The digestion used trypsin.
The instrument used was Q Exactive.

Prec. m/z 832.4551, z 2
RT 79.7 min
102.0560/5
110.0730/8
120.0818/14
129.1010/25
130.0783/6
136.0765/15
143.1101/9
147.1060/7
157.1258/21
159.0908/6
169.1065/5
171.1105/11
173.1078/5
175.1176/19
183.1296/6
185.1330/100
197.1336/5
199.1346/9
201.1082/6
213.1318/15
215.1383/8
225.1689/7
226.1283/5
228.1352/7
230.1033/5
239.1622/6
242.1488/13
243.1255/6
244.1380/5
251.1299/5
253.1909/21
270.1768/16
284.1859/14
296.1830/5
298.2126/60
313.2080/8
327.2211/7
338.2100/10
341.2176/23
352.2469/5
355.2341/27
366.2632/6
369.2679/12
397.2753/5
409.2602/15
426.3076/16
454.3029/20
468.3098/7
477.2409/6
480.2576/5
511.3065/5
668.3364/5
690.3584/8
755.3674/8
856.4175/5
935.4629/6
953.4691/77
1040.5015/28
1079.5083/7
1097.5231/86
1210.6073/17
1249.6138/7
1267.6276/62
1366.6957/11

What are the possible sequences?
IALVGLGSPTSSTAAYR
Match confidence: very high, 99%
Alternative assignments: none found

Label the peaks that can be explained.
136.08 imm Y, 175.12 y1, 228.14 GLG internal, 298.21 b3, 341.22 ALVG internal, 426.31 a5, 454.30 b5, 477.24 y9++, 480.26 y4, 668.34 y6, 755.37 y7, 856.42 y8, 935.46 y9-H2O, 953.47 y9, 1040.50 y10, 1079.51 y11-H2O, 1097.52 y11, 1210.61 y12, 1249.61 y13-H2O, 1267.63 y13, 1366.70 y14

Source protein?
Neutral leucine aminopeptidase preprotein (LOC102595550, M1AD62), residues 102 to 118.

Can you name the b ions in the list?
b3 and b5.

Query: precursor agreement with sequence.
Computed m/z 832.4543, giving +0.9 ppm error.

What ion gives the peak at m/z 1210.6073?
The ion y12 accounts for m/z 1210.6073: the last 12 residues (LGSPTSSTAAYR), charge 1+.